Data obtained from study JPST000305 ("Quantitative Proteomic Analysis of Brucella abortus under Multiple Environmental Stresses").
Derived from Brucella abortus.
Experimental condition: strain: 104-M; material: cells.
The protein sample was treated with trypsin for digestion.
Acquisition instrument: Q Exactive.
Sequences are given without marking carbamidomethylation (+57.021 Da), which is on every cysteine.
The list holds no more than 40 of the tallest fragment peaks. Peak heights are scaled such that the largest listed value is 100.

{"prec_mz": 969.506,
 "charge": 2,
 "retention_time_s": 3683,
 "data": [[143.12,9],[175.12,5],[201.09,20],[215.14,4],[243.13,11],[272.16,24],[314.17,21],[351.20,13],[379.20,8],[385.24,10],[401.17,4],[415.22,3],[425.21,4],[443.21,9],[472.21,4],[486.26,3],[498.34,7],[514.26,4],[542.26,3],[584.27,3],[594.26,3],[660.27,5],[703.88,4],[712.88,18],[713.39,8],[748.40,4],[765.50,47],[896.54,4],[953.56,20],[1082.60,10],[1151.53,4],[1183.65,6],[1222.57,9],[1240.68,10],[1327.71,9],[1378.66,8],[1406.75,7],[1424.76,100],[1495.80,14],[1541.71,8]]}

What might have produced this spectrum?
AELEAPSGTEGMPGIIIPR 0.99

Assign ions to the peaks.
  175.12 y1
  201.09 b2
  215.14 EL-CO internal
  243.13 EL internal
  314.17 b3
  415.22 a4
  425.21 b4-H2O
  443.21 b4
  472.21 PSGTE internal
  486.26 a5
  498.34 y4
  514.26 b5
  703.88 y14-H2O²⁺
  712.88 y14²⁺
  748.40 y15²⁺
  765.50 y7
  896.54 y8
  953.56 y9
  1082.60 y10
  1183.65 y11
  1240.68 y12
  1327.71 y13
  1406.75 y14-H2O
  1424.76 y14
  1495.80 y15

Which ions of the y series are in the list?
y1, y4, y7, y8, y9, y10, y11, y12, y13, y14 and y15.

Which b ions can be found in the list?
b2, b3, b4 and b5.

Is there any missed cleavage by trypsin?
No, none.